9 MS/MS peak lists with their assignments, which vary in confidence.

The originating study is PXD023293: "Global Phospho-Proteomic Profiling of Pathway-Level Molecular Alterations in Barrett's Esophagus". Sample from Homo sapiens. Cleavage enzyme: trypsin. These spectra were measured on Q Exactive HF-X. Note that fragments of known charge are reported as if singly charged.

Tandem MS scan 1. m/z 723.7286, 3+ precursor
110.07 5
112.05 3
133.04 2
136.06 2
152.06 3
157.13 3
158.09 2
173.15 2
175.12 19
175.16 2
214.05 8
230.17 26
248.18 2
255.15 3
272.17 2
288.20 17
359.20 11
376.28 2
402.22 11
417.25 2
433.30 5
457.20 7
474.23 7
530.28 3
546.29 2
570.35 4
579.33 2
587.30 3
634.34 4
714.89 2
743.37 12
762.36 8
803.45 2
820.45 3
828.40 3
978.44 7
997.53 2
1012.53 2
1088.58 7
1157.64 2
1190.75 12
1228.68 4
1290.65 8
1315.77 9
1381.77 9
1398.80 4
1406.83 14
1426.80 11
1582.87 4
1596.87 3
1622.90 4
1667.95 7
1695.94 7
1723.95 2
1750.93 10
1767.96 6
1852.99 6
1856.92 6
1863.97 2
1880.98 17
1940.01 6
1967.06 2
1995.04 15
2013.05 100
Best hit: [TMT6plex]-GDQGPSGLAGK[TMT6plex]P[Oxidation]GVP[Oxidation]GER
Estimated probability: 0.75
Neutral mass: 2168.164 Da
Peak annotations:
175.12 y1+
474.23 y4+
743.37 y7+
1157.64 y9+
579.33 y9++
1228.68 y10+
1582.87 y14+
820.45 y15++
1767.96 y16+
402.22 b2+
530.28 b3+
587.30 b4+
828.40 b7+
1012.53 b9+
1426.80 b11+
1596.87 b13+
1695.94 b14+
1995.04 b17+
158.09 y1-NH3+
457.20 y4-NH3+
1381.77 y12-NH3+
1750.93 y16-NH3+
1398.80 a11+
1667.95 a14+
1967.06 a17+
230.17 whole tag

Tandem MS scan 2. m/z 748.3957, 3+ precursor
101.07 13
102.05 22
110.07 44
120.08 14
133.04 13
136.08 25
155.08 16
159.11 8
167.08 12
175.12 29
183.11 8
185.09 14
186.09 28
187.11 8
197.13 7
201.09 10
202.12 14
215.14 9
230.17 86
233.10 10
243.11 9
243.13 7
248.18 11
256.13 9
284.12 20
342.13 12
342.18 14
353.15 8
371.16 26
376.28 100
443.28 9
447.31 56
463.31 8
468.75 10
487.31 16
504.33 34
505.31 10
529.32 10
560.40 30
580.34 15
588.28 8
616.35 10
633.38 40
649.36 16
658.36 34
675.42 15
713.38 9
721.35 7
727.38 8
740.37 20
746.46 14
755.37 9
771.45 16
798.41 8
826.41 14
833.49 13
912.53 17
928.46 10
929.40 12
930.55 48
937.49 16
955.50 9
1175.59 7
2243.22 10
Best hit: GQVGGQVSVEVDSAPGTDLAK[TMT6plex]
Estimated probability: 0.90
Molecular formula: C92[13C]4H160N25[15N]O35
Matched intensity: 41%
Neutral mass: 2242.165 Da
Peak annotations:
376.28 y1+
447.31 y2+
560.40 y3+
675.42 y4+
833.49 y6+
930.55 y7+
186.09 b2+
342.18 b4+
912.53 y7-H2O+
243.11 internal-GGQ
256.13 internal-SAP
371.16 internal-DSAP
101.07 immonium Q
102.05 immonium E
230.17 whole tag

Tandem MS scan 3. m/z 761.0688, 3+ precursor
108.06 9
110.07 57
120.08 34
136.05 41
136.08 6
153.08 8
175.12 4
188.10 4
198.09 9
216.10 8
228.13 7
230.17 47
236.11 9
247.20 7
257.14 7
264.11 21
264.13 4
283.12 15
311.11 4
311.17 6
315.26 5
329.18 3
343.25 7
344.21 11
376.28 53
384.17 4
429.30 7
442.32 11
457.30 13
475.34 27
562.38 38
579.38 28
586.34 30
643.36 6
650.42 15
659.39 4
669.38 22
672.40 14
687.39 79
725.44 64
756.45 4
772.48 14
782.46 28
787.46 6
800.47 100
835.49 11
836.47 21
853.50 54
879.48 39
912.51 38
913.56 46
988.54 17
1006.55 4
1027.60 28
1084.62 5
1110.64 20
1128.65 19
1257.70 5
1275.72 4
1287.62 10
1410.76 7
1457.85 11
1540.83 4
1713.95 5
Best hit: [TMT6plex]-IVHAFDMEDLGDK[TMT6plex]AVY
Estimated probability: 0.25
Neutral mass: 2280.185 Da
Peak annotations:
343.25 b1+
442.32 b2+
579.38 b3+
650.42 b4+
912.51 b6+
1287.62 b9+
315.26 a1+
110.07 immonium H
120.08 immonium F
136.08 immonium Y
230.17 whole tag

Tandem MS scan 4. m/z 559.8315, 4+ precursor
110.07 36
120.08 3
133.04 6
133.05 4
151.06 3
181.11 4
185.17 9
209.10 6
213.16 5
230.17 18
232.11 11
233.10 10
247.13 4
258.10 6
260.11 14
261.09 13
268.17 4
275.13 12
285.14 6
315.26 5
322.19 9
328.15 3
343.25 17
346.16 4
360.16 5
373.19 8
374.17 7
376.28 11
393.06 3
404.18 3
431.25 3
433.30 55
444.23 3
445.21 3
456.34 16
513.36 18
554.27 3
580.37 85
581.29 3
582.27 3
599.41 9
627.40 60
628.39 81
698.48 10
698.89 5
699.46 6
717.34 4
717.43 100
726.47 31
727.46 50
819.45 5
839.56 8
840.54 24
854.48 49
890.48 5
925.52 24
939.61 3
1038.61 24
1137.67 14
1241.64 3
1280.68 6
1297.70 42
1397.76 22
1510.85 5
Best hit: [TMT6plex]-LLGN[Deamidated]VLVC[Carbamidomethyl]VLAHHFGK[TMT6plex]
Estimated probability: 0.95
Molecular formula: C98[13C]8H172N24[15N]2O24S
Matched intensity: 77%
Neutral mass: 2235.297 Da
Peak annotations:
376.28 y1+
433.30 y2+
580.37 y3+
717.43 y4+
854.48 y5+
925.52 y6+
1038.61 y7+
1137.67 y8+
1297.70 y9+
698.89 y10++
343.25 b1+
456.34 b2+
513.36 b3+
628.39 b4+
727.46 b5+
840.54 b6+
939.61 b7+
1280.68 y9-NH3+
315.26 a1+
699.46 a5+
181.11 internal-AH-CO
185.17 internal-VL-CO
209.10 internal-AH
213.16 internal-VL
232.11 internal-VC[Carbamidomethyl]-CO
247.13 internal-HH-CO
260.11 internal-VC[Carbamidomethyl]
275.13 internal-HH
285.14 internal-HF
322.19 internal-LAH
346.16 internal-AHH
373.19 internal-LVC[Carbamidomethyl]
444.23 internal-C[Carbamidomethyl]VLA
110.07 immonium H
120.08 immonium F
133.04 immonium C(cam)
230.17 whole tag

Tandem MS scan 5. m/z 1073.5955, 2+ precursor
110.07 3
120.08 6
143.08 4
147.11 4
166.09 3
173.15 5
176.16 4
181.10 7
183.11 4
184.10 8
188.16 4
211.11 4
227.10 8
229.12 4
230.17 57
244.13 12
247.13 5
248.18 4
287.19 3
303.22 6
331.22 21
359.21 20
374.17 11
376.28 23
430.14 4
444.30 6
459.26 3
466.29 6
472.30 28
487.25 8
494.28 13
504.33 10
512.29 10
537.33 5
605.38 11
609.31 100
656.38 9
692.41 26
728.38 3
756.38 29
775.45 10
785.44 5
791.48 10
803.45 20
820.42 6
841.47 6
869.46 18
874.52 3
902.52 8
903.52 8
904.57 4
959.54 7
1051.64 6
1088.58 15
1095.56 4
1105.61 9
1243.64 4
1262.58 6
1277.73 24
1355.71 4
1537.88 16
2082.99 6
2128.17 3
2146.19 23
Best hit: [TMT6plex]-TYN[Deamidated]FLPEFLVSTQK[TMT6plex]
Estimated probability: 0.99
Molecular formula: C96[13C]8H158N18[15N]2O28
Matched intensity: 62%
Neutral mass: 2145.176 Da
Peak annotations:
376.28 y1+
504.33 y2+
605.38 y3+
692.41 y4+
791.48 y5+
904.57 y6+
1051.64 y7+
1277.73 y9+
1537.88 y11+
331.22 b1+
494.28 b2+
609.31 b3+
756.38 b4+
869.46 b5+
1095.56 b7+
1355.71 b9+
303.22 a1+
466.29 a2+
728.38 a4+
841.47 a5+
2146.19 p+
227.10 internal-PE
374.17 internal-PEF
487.25 internal-FLPE
120.08 immonium F
230.17 whole tag

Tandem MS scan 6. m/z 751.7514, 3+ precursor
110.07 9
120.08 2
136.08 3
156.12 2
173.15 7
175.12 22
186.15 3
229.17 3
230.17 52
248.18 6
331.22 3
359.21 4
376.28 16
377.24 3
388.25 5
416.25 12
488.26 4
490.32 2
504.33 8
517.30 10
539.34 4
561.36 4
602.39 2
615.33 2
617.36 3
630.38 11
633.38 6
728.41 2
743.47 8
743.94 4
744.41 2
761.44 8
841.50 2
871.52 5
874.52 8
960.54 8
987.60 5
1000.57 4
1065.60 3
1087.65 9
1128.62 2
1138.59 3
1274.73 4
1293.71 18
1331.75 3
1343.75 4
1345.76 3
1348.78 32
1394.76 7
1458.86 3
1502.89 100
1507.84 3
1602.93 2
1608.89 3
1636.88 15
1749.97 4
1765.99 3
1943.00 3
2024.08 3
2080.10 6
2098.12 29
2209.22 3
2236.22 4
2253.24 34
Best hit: [TMT6plex]-EEYGK[TMT6plex]IDTIEIITDR
Estimated probability: 0.99
Molecular formula: C94[13C]8H167N21[15N]2O33
Matched intensity: 34%
Neutral mass: 2252.232 Da
Peak annotations:
175.12 y1+
617.36 y5+
960.54 y8+
1602.93 y12+
1765.99 y13+
359.21 b1+
488.26 b2+
1065.60 b5+
1293.71 b7+
1394.76 b8+
1507.84 b9+
1636.88 b10+
1749.97 b11+
331.22 a1+
1608.89 a10+
2253.24 p+
136.08 immonium Y
230.17 whole tag

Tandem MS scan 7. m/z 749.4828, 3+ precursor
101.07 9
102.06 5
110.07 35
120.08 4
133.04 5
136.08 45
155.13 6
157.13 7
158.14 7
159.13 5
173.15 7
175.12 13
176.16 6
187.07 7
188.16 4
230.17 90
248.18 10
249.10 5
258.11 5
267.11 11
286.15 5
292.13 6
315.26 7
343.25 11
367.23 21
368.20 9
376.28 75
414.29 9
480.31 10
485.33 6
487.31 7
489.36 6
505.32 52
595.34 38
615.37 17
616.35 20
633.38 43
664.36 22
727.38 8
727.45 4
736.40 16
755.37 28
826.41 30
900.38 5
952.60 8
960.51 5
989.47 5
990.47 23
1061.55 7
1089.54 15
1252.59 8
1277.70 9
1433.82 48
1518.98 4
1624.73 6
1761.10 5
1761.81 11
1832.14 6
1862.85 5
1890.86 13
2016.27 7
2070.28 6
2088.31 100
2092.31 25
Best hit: [TMT6plex]-LAALEK[TMT6plex]AEVK[TMT6plex]EK[TMT6plex] picked at isotope +1
Estimated probability: 0.99
Molecular formula: C91[13C]16H185N19[15N]4O27
Matched intensity: 27%
Neutral mass: 2245.427 Da (M+1 peak)
Peak annotations:
376.28 y1+
505.32 y2+
1518.98 y7+
1761.10 y9+
1832.14 y10+
343.25 b1+
414.29 b2+
485.33 b3+
727.45 b5+
487.31 y2-H2O+
315.26 a1+
102.06 immonium E
230.17 whole tag

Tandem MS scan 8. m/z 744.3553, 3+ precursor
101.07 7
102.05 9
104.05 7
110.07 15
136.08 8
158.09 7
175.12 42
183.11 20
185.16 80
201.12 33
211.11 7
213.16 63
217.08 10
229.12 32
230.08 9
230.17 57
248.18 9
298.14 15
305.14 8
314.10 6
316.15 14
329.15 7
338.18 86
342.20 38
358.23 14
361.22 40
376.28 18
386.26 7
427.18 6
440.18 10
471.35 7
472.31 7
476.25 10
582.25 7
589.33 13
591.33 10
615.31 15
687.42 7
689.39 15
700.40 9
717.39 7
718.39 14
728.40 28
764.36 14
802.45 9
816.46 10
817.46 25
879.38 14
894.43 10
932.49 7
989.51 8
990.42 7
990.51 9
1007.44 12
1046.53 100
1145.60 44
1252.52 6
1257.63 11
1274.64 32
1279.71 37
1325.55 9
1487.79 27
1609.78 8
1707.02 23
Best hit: LDSELK[TMT6plex]NM[Oxidation]QDMVEDYR
Estimated probability: 0.35
Close rivals: LDSELK[TMT6plex]NMQDM[Oxidation]VEDYR, 0.25
The fragments leave the site open.
Neutral mass: 2230.044 Da
Peak annotations (top candidate):
175.12 y1+
338.18 y2+
582.25 y4+
229.12 b2+
316.15 b3+
158.09 y1-NH3+
1252.52 y10-CH4SO+
1609.78 y11-CH4SO+
211.11 b2-H2O+
298.14 b3-H2O+
427.18 b4-H2O+
201.12 a2+
687.42 internal-SELK[TMT6plex]
101.07 immonium Q
102.05 immonium E
104.05 immonium M
136.08 immonium Y
230.17 whole tag

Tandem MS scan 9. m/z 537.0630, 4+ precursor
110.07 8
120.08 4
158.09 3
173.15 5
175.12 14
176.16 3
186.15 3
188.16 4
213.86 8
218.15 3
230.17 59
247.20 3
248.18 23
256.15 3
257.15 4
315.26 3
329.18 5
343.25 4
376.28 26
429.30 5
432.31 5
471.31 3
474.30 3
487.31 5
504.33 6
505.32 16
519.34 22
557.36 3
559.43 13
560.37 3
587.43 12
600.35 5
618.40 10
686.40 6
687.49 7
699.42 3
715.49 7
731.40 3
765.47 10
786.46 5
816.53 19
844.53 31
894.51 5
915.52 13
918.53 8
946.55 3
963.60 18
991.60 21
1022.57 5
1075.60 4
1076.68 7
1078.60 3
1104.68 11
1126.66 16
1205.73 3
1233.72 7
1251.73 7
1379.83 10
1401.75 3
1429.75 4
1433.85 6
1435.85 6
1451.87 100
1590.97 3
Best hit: [TMT6plex]-K[TMT6plex]LHSSDMN[Deamidated]GLVQK[TMT6plex]
Estimated probability: 0.40
Neutral mass: 2144.223 Da
Peak annotations:
376.28 y1+
504.33 y2+
587.43 b1+
1126.66 b6+
1429.75 b9+
487.31 y2-NH3+
559.43 a1+
1401.75 a9+
110.07 immonium H
230.17 whole tag